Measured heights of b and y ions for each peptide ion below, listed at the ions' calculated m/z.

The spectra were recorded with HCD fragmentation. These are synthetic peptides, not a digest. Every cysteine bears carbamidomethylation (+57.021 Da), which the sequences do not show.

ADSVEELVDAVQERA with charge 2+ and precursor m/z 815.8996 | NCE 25
187.071 Th, 35 <b2>
246.156 Th, 94 <y2>
274.103 Th, 141 <b3>
373.172 Th, 111 <b4>
375.199 Th, 153 <y3>
502.214 Th, 123 <b5>
503.257 Th, 548 <y4>
602.326 Th, 271 <y5>
629.817 Th, 32 <y11^2>
631.257 Th, 208 <b6>
673.363 Th, 285 <y6>
679.352 Th, 17 <y12^2>
722.868 Th, 24 <y13^2>
744.341 Th, 316 <b7>
771.376 Th, 82 <b14^2>
788.390 Th, 1000 <y7>
843.409 Th, 196 <b8>
887.458 Th, 838 <y8>
958.436 Th, 61 <b9>
1000.542 Th, 504 <y9>
1029.474 Th, 118 <b10>
1128.542 Th, 51 <b11>
1129.585 Th, 403 <y10>
1258.627 Th, 395 <y11>
1357.696 Th, 13 <y12>

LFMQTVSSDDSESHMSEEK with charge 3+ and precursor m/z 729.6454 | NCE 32
147.113 Th, 152 <y1>
261.160 Th, 1000 <b2>
276.155 Th, 244 <y2>
380.668 Th, 19 <y6^2>
392.200 Th, 78 <b3>
405.198 Th, 53 <y3>
424.184 Th, 57 <y7^2>
492.230 Th, 310 <y4>
520.259 Th, 24 <b4>
532.222 Th, 102 <y9^2>
589.735 Th, 124 <y10^2>
621.307 Th, 27 <b5>
623.271 Th, 294 <y5>
647.249 Th, 152 <y11^2>
690.765 Th, 314 <y12^2>
734.281 Th, 958 <y13^2>
760.329 Th, 244 <y6>
783.815 Th, 289 <y14^2>
834.339 Th, 384 <y15^2>
847.361 Th, 358 <y7>
848.353 Th, 86 <b15^2>
898.368 Th, 99 <y16^2>
963.888 Th, 134 <y17^2>
1037.422 Th, 21 <y18^2>
1063.436 Th, 282 <y9>
1178.463 Th, 198 <y10>
1293.490 Th, 182 <y11>
1380.522 Th, 291 <y12>
1467.554 Th, 630 <y13>
1566.622 Th, 144 <y14>
1667.670 Th, 110 <y15>

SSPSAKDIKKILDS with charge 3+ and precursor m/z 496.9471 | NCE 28
106.050 Th, 36 <y1>
175.071 Th, 235 <b2>
221.077 Th, 26 <y2>
334.161 Th, 11 <y3>
352.221 Th, 12 <y6^2>
408.763 Th, 499 <y7^2>
430.193 Th, 3 <b5>
447.245 Th, 7 <y4>
466.277 Th, 5 <y8^2>
530.324 Th, 14 <y9^2>
565.843 Th, 42 <y10^2>
575.340 Th, 32 <y5>
578.340 Th, 5 <b11^2>
609.359 Th, 133 <y11^2>
634.882 Th, 17 <b12^2>
657.885 Th, 1000 <y12^2>
673.315 Th, 94 <b7>
692.396 Th, 19 <b13^2>
701.401 Th, 31 <y13^2>
703.435 Th, 28 <y6>
816.519 Th, 7 <y7>
931.546 Th, 14 <y8>
1059.641 Th, 3 <y9>

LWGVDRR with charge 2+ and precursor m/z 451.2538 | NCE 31
175.119 Th, 1000 <y1>
300.171 Th, 376 <b2>
301.672 Th, 166 <y5^2>
331.220 Th, 756 <y2>
357.192 Th, 130 <b3>
364.198 Th, 6 <b6^2>
394.712 Th, 999 <y6^2>
446.247 Th, 156 <y3>
456.261 Th, 23 <b4>
545.315 Th, 20 <y4>
571.287 Th, 146 <b5>
602.337 Th, 354 <y5>
788.416 Th, 57 <y6>

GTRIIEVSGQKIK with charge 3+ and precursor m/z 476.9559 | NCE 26
147.113 Th, 188 <y1>
260.197 Th, 45 <y2>
271.176 Th, 26 <b5^2>
287.190 Th, 86 <y5^2>
315.178 Th, 24 <b3>
330.706 Th, 346 <y6^2>
335.698 Th, 185 <b6^2>
380.240 Th, 260 <y7^2>
385.232 Th, 76 <b7^2>
388.292 Th, 53 <y3>
428.262 Th, 100 <b4>
428.748 Th, 56 <b8^2>
444.761 Th, 39 <y8^2>
516.350 Th, 44 <y4>
541.346 Th, 174 <b5>
573.372 Th, 366 <y5>
585.336 Th, 28 <b11^2>
641.878 Th, 160 <b12^2>
660.404 Th, 868 <y6>
670.388 Th, 1000 <b6>
759.472 Th, 189 <y7>
769.457 Th, 214 <b7>
856.489 Th, 40 <b8>
888.515 Th, 68 <y8>
1041.569 Th, 36 <b10>

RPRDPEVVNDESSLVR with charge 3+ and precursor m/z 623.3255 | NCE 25
175.119 Th, 70 <y1>
205.635 Th, 8 <b3^2>
254.161 Th, 14 <b2>
263.148 Th, 1000 <b4^2>
274.187 Th, 3 <y2>
376.196 Th, 65 <b6^2>
425.730 Th, 26 <b7^2>
475.264 Th, 27 <b8^2>
525.289 Th, 33 <b4>
532.286 Th, 20 <b9^2>
561.336 Th, 39 <y5>
589.799 Th, 202 <b10^2>
654.321 Th, 56 <b11^2>
672.344 Th, 79 <y12^2>
690.378 Th, 99 <y6>
741.353 Th, 19 <b13^2>
797.895 Th, 38 <b14^2>
805.405 Th, 24 <y7>
807.908 Th, 13 <y14^2>
847.429 Th, 78 <b15^2>
856.434 Th, 52 <y15^2>
919.448 Th, 48 <y8>
1018.516 Th, 19 <y9>
1117.585 Th, 24 <y10>
1343.680 Th, 233 <y12>

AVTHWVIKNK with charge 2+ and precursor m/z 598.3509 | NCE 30
147.113 Th, 622 <y1>
171.113 Th, 355 <b2>
261.156 Th, 796 <y2>
272.160 Th, 79 <b3>
389.251 Th, 350 <y3>
409.219 Th, 349 <b4>
462.774 Th, 632 <y7^2>
502.335 Th, 252 <y4>
513.298 Th, 1000 <y8^2>
525.298 Th, 199 <b9^2>
562.832 Th, 66 <y9^2>
595.299 Th, 403 <b5>
601.403 Th, 340 <y5>
694.367 Th, 636 <b6>
787.482 Th, 741 <y6>
807.451 Th, 756 <b7>
924.541 Th, 255 <y7>
935.546 Th, 71 <b8>
1025.589 Th, 409 <y8>

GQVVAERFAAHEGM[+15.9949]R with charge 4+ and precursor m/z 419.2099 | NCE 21
175.119 Th, 3 <y1>
186.087 Th, 213 <b2>
285.156 Th, 35 <b3>
323.142 Th, 20 <y5^2>
364.179 Th, 3 <y9^3>
379.176 Th, 16 <y3>
407.193 Th, 10 <y10^3>
430.872 Th, 137 <y11^3>
463.895 Th, 497 <y12^3>
496.917 Th, 1000 <y13^3>
508.218 Th, 37 <y4>
610.285 Th, 10 <y10^2>
645.804 Th, 149 <y11^2>
695.338 Th, 34 <y12^2>

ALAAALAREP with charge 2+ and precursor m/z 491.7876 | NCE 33
116.071 Th, 117 <y1>
185.128 Th, 938 <b2>
245.113 Th, 8 <y2>
256.166 Th, 665 <b3>
293.171 Th, 33 <y5^2>
327.203 Th, 255 <b4>
328.690 Th, 26 <y6^2>
364.208 Th, 10 <y7^2>
398.240 Th, 116 <b5>
399.727 Th, 4 <y8^2>
401.214 Th, 126 <y3>
472.251 Th, 560 <y4>
511.324 Th, 15 <b6>
582.361 Th, 4 <b7>
585.336 Th, 618 <y5>
656.373 Th, 828 <y6>
727.410 Th, 688 <y7>
738.462 Th, 38 <b8>
798.447 Th, 1000 <y8>
867.505 Th, 51 <b9>
911.531 Th, 9 <y9>

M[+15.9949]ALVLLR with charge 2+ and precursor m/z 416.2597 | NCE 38
175.119 Th, 1000 <y1>
219.080 Th, 262 <b2>
288.203 Th, 237 <y2>
332.164 Th, 183 <b3>
401.287 Th, 574 <y3>
500.355 Th, 977 <y4>
613.440 Th, 648 <y5>
684.477 Th, 268 <y6>

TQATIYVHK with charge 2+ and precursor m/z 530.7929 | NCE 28
147.113 Th, 43 <y1>
230.114 Th, 611 <b2>
284.172 Th, 185 <y2>
301.151 Th, 137 <b3>
330.197 Th, 3 <y5^2>
380.721 Th, 5 <y6^2>
383.240 Th, 53 <y3>
402.198 Th, 30 <b4>
416.240 Th, 16 <y7^2>
457.740 Th, 7 <b8^2>
480.269 Th, 42 <y8^2>
515.282 Th, 9 <b5>
546.303 Th, 153 <y4>
659.388 Th, 122 <y5>
678.346 Th, 7 <b6>
760.435 Th, 306 <y6>
777.414 Th, 8 <b7>
831.472 Th, 1000 <y7>
914.473 Th, 18 <b8>
959.531 Th, 15 <y8>

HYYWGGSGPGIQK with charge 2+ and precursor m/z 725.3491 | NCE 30
147.113 Th, 70 <y1>
275.171 Th, 129 <y2>
301.130 Th, 1000 <b2>
388.255 Th, 23 <y3>
445.277 Th, 18 <y4>
464.193 Th, 256 <b3>
493.756 Th, 17 <y10^2>
531.725 Th, 22 <b10^2>
542.330 Th, 161 <y5>
575.288 Th, 6 <y11^2>
588.267 Th, 6 <b11^2>
599.351 Th, 138 <y6>
650.272 Th, 74 <b4>
656.820 Th, 6 <y12^2>
686.383 Th, 48 <y7>
707.294 Th, 52 <b5>
743.405 Th, 111 <y8>
764.315 Th, 27 <b6>
800.426 Th, 383 <y9>
851.347 Th, 42 <b7>
908.369 Th, 72 <b8>
986.505 Th, 443 <y10>
1062.443 Th, 138 <b10>
1149.569 Th, 845 <y11>
1175.527 Th, 147 <b11>
1303.585 Th, 49 <b12>
1312.632 Th, 244 <y12>

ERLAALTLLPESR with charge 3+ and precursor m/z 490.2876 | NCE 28
175.119 Th, 35 <y1>
244.627 Th, 208 <y4^2>
262.151 Th, 68 <y2>
301.169 Th, 38 <y5^2>
327.700 Th, 6 <b6^2>
378.224 Th, 49 <b7^2>
391.194 Th, 33 <y3>
434.766 Th, 21 <b8^2>
488.246 Th, 1000 <y4>
541.309 Th, 70 <b5>
601.330 Th, 171 <y5>
604.356 Th, 13 <b11^2>
654.393 Th, 81 <b6>
714.414 Th, 73 <y6>
755.441 Th, 210 <b7>
815.462 Th, 26 <y7>
868.525 Th, 328 <b8>
981.609 Th, 51 <b9>